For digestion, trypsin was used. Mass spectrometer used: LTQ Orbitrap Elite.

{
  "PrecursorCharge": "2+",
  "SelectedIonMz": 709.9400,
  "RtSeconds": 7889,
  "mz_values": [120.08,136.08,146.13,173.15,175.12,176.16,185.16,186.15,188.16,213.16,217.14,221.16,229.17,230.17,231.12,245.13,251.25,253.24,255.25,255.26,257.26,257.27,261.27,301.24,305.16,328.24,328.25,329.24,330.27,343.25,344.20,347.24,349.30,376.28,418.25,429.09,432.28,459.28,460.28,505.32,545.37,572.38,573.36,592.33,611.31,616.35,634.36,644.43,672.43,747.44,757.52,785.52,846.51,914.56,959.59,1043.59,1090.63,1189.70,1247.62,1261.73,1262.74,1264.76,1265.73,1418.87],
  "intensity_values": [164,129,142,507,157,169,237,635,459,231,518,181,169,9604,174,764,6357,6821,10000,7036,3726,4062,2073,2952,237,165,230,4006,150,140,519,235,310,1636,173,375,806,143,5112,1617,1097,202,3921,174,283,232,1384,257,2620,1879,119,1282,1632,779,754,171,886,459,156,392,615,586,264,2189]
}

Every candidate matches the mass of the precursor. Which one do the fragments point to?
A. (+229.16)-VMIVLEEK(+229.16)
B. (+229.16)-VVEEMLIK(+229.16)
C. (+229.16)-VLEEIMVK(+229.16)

(A)
b and y ions matched in the spectrum: 14 for A, 4 for B and 4 for C.

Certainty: 0.99
Annotation: {"376.28": "y1", "505.32": "y2", "634.36": "y3", "747.44": "y4", "846.51": "y5", "959.59": "y6", "1090.63": "y7", "329.24": "b1", "460.28": "b2", "573.36": "b3", "672.43": "b4", "785.52": "b5", "914.56": "b6", "1043.59": "b7", "616.35": "y3-H2O", "301.24": "a1", "432.28": "a2", "545.37": "a3", "644.43": "a4", "757.52": "a5", "1418.87": "precursor", "344.20": "MIV internal", "230.17": "whole tag"}